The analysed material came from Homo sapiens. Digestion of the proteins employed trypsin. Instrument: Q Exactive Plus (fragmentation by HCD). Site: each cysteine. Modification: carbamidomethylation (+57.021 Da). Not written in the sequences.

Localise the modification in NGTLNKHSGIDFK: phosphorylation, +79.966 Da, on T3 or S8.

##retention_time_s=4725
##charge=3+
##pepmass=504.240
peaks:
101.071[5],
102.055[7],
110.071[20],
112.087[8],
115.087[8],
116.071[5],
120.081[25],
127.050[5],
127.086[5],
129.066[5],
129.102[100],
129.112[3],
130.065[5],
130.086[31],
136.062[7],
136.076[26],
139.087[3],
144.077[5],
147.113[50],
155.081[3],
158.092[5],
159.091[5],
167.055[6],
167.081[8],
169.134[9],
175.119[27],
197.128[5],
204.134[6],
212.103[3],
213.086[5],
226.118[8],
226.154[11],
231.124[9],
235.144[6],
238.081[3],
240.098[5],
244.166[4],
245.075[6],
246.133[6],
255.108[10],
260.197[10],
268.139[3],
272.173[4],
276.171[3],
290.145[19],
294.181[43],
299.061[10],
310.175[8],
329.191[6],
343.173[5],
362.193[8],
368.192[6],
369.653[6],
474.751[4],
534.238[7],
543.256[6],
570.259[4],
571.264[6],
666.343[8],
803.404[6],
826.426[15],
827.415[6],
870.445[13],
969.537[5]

ion(s): y6 at 666.343 and y7 at 803.404 | fits: T3 | does not fit: S8. Localized to T3: NGT[Phospho]LNKHSGIDFK.

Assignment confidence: very strong
Labelled peaks:
| m/z | ion |
|---|---|
| 147.113 | y1 |
| 294.181 | y2 |
| 666.343 | y6 |
| 803.404 | y7 |
| 129.102 | y1-H2O |
| 130.086 | y1-NH3 |
| 276.171 | y2-H2O |
| 255.108 | b3-H3PO4 |
| 368.192 | b4-H3PO4 |
| 144.077 | a2 |
| 110.071 | imm. H |
| 120.081 | imm. F |